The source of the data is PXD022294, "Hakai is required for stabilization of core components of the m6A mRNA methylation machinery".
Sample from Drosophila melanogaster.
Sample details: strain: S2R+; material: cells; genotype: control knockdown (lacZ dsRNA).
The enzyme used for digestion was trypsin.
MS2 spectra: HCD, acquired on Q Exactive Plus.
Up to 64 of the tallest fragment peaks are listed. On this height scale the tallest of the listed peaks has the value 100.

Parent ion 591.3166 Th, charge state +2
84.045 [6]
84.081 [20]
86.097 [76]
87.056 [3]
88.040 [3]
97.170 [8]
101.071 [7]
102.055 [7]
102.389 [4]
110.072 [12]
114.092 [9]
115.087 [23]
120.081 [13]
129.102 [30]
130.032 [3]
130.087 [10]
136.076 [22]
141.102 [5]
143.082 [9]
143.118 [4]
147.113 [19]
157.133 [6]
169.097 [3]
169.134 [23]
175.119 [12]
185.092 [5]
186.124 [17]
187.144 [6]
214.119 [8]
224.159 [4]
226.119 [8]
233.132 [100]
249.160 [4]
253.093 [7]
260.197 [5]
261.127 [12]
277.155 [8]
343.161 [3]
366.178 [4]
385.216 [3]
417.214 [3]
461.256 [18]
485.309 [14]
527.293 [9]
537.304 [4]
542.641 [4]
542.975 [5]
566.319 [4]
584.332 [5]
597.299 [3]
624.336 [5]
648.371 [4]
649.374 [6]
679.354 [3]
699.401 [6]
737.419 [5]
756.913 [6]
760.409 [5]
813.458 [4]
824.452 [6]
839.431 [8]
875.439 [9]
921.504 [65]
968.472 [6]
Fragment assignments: immonium K-NH3 at 84.081, immonium L/I at 86.097, y1-H2O at 129.102, y1-NH3 at 130.087, immonium Y at 136.076, y1 at 147.113, PS internal at 185.092, a2 at 233.132, IY-CO internal at 249.160, b2 at 261.127, IY internal at 277.155, y9 2+ at 461.256, y5 at 537.304, y6 at 624.336, y7 at 737.419, y8 at 824.452, y9 at 921.504
First choice: M[+15.9949]IPSLSGGIYK
Estimated probability: 98%
Modified residues: oxidation on M1
Precursor mass error: +2.1 ppm
Bonds covered: 6 of 10
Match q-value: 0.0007
Protein match: Eukaryotic translation initiation factor 2-alpha kinase (PEK, Q9NIV1)
Residues: 125-135
Protein's organism: Drosophila melanogaster
Stretches of unproven order: M1-I2, G7-Y10